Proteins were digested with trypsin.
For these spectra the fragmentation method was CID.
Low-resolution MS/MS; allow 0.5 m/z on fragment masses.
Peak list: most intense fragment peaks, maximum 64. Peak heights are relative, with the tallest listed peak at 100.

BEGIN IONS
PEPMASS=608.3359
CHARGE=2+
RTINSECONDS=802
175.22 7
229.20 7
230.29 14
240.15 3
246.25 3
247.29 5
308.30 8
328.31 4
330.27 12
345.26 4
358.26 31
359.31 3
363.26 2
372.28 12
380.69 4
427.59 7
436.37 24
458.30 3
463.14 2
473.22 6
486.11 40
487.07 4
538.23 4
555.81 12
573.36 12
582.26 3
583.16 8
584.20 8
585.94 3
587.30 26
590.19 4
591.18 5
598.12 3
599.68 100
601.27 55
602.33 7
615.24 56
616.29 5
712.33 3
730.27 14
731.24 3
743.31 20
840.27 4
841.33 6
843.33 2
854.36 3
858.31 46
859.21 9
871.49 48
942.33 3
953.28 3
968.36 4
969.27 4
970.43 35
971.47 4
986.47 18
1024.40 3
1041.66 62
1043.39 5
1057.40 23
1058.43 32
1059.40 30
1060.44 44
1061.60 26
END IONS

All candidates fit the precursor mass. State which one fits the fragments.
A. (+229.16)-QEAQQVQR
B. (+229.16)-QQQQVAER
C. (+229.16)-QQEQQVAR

C.

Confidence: 0.99
Identified fragments: a1 330.27; y3 345.26; b1 358.26; b1 isotope 359.31; a2 458.30; y4 473.22; b2 486.11; b2 isotope 487.07; y5-NH3 584.20; a3 587.30; p-H2O++ 599.68; y5 601.27; y5 isotope 602.33; b3 615.24; b3 isotope 616.29; y6-H2O 712.33; y6 730.27; y6 isotope 731.24; b4 743.31; y7-H2O 840.27; y7-NH3 841.33; a5 843.33; b5-NH3 854.36; y7 858.31; y7 isotope 859.21; b5 871.49; b6 970.43; b6 isotope 971.47; b7-NH3 1024.40; b7 1041.66